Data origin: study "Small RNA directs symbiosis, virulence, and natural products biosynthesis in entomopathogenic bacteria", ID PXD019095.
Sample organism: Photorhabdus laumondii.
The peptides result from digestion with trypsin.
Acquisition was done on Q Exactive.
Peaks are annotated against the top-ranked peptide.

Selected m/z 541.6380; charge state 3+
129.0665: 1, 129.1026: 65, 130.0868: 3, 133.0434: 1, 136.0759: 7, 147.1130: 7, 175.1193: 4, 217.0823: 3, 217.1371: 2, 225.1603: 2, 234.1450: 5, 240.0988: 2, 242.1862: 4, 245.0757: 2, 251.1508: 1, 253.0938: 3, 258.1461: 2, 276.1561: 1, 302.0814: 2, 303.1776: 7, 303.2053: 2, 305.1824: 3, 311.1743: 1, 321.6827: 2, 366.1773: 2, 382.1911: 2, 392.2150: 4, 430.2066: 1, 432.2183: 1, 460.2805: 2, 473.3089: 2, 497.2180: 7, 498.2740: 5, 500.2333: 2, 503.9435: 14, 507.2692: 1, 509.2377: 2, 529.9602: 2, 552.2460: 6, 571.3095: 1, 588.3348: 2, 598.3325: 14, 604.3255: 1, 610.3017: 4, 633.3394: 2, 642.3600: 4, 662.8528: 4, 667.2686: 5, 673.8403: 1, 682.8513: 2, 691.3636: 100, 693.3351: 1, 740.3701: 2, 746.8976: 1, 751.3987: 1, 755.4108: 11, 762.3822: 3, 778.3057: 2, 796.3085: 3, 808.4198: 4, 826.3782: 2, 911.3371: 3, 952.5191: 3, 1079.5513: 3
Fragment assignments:
mz,ion
175.1193,y1
217.0823,ES internal
225.1603,b2-NH3
242.1862,b2
258.1461,b5²⁺
303.1776,y2
311.1743,PVN internal
321.6827,y5²⁺
430.2066,GESR internal
432.2183,y3
503.9435,y13³⁺
598.3325,y10²⁺
642.3600,y5
662.8528,y11²⁺
682.8513,y12-NH3²⁺
691.3636,y12²⁺
746.8976,y13-NH3²⁺
755.4108,y13²⁺
952.5191,y8
Match: LKGESRPVNPLEQR 99%
Chemical formula: C69H119N23O22
Matched intensity: 49%
Cleavages seen: 10 of 13
Protein: Bifunctional protein HldE (hldE, Q7N0C3)
Probably mixed in: MLHDITDEDC(cam)SASK, charge 3, m/z 541.23; its peaks: y1 147.1130, y2 234.1450, y3 305.1824, b3 382.1911, y4 392.2150, b4 497.2180, y5 552.2460, b5 610.3017, y6 667.2686, y7 796.3085, b7 826.3782, y8 911.3371